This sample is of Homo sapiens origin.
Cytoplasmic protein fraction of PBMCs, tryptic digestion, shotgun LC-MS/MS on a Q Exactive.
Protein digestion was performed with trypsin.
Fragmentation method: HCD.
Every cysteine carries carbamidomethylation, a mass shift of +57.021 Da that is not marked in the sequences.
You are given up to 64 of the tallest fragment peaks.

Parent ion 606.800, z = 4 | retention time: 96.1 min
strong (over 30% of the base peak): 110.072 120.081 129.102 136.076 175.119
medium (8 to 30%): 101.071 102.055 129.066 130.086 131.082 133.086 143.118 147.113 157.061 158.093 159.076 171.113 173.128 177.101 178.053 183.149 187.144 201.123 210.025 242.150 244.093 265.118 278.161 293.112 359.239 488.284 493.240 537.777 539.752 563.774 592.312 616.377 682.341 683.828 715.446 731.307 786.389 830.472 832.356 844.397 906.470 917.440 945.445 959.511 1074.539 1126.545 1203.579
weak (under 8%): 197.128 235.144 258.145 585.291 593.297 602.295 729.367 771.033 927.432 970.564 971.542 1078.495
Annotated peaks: y1 175.119; y3 359.239; y4 488.284; y5 616.377; y6 715.446; y7 830.472; y8 959.511; y9 1074.539; y9++ 537.777; y10 1203.579; y10++ 602.295; y11++ 683.828; b6 729.367; b7 844.397; b8 945.445; y1-NH3 158.093; y10-H2O++ 593.297; b8-H2O 927.432; a1 129.102; GL-CO internal 143.118; GL internal 171.113; KE internal 258.145; YE-CO internal 265.118; YE internal 293.112; imm. E 102.055; imm. Y 136.076
Candidates: {"[+43.0058]-LGLMRDDTIYEDEDVKEAIR": "firm"}
Elemental formula: C102H166N28O38S
Calculated monoisotopic mass: 2423.1639 Da
Share of listed intensity explained: 51%
Protein match: Cytochrome b-c1 complex subunit 7 (UQCRB, P14927)
Observed mass: 2423.171 Da
Residues the ladder does not order: L1-D6, A18-I19